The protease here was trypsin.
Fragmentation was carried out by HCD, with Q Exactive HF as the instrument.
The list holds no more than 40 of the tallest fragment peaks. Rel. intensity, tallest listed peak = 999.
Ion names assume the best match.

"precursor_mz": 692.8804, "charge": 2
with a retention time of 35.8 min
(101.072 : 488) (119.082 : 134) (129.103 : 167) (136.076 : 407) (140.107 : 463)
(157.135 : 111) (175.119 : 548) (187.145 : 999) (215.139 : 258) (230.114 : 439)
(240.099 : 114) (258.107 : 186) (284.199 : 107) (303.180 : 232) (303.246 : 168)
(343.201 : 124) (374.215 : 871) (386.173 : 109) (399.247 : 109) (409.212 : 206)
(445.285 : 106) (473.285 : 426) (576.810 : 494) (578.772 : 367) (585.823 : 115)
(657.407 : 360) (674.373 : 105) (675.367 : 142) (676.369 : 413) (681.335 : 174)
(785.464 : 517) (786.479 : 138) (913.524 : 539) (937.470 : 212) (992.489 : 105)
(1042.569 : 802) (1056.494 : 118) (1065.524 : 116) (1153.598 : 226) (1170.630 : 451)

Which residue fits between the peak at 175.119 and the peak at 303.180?
A gap of 128.061 fits glutamine (Q), residue mass 128.059.

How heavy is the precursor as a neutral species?
The value is 1383.746 Da, the product of (m/z − 1.00728) and 2.

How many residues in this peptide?
11 residues.

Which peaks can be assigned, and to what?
[(187.145, "a(2)"), (374.215, "y(3)"), (1042.569, "y(8)"), (175.119, "y(1)"), (913.524, "y(7)"), (785.464, "y(6)"), (576.810, "y(9)-18^2+"), (101.072, "immonium Q"), (1170.630, "y(9)"), (473.285, "y(4)"), (657.407, "y(5)"), (215.139, "b(2)"), (303.180, "y(2)"), (1153.598, "y(9)-17"), (343.201, "b(3)"), (585.823, "y(9)^2+"), (284.199, "int(K[+56.0262]V)")]

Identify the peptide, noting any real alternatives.
* TLQEQQK[+56.0262]VAQR (confidence 90%)